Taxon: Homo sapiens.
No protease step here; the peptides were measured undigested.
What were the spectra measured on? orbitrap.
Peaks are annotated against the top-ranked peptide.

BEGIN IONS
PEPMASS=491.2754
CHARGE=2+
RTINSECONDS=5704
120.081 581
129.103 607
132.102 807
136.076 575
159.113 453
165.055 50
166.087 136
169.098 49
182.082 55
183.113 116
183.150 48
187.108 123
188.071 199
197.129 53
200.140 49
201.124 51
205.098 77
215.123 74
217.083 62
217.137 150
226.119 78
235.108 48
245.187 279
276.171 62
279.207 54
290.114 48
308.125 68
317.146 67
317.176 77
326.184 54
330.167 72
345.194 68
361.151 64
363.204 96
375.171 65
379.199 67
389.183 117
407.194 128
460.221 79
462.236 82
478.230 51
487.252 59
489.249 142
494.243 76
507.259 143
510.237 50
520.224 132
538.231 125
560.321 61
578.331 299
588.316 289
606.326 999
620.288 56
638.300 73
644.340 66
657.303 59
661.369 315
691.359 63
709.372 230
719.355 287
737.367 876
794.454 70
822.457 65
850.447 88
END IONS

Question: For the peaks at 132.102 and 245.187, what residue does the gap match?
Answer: Gap: 113.085 | Match: leucine or isoleucine (L/I) | Residue mass: 113.084

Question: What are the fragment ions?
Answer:
mz,ion
606.326,b6+
737.367,b7+
132.102,y1+
136.076,Y immonium
159.113,internal-SV-CO
578.331,a6+
588.316,b6-H2O+
719.355,b7-H2O+
245.187,y2+
709.372,a7+
507.259,b5+
489.249,b5-H2O+
407.194,internal-YGSV
187.108,internal-SV
183.113,b2-NH3+
363.204,b3+
850.447,b8+
345.194,b3-H2O+
308.125,internal-YGS
822.457,a8+
375.171,internal-GSVM
169.098,internal-SV-H2O
200.140,b2+
235.108,internal-AY
290.114,internal-YGS-H2O

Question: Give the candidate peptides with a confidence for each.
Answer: KAYGSVMIL
Confidence in the match: very high, 99%

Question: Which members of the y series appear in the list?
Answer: y1 and y2.

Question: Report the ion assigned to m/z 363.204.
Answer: m/z 363.204 is identified as b3+, representing the first 3 residues (KAY), charge 1+.

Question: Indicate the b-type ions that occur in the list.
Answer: b2, b3, b5, b6, b7 and b8.